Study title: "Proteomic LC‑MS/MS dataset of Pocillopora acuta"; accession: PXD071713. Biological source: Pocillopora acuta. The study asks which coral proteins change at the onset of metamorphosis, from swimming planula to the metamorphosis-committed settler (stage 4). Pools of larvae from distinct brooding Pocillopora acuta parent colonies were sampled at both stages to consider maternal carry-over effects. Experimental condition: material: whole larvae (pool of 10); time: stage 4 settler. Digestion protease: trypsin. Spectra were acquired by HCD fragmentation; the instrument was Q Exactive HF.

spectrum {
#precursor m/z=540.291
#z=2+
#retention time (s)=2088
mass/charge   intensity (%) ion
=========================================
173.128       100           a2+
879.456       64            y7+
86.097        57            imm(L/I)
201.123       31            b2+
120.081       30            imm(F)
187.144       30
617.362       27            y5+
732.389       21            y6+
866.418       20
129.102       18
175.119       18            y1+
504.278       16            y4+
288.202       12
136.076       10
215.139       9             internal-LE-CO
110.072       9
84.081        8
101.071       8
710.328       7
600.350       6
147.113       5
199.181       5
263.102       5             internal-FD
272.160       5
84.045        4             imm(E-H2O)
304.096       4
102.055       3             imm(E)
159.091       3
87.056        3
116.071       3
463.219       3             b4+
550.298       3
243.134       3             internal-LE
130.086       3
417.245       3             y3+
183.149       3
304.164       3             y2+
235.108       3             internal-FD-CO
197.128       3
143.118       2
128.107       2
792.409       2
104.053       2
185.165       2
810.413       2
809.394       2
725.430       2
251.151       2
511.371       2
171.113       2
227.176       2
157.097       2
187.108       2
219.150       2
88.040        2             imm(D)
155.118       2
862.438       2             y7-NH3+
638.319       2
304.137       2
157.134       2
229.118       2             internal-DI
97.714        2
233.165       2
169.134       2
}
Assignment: TVFDISLER, 99%
Mods: none
Monoisotopic mass: 1078.5659 Da
Matched intensity: 66%
Bond coverage: 7 of 8
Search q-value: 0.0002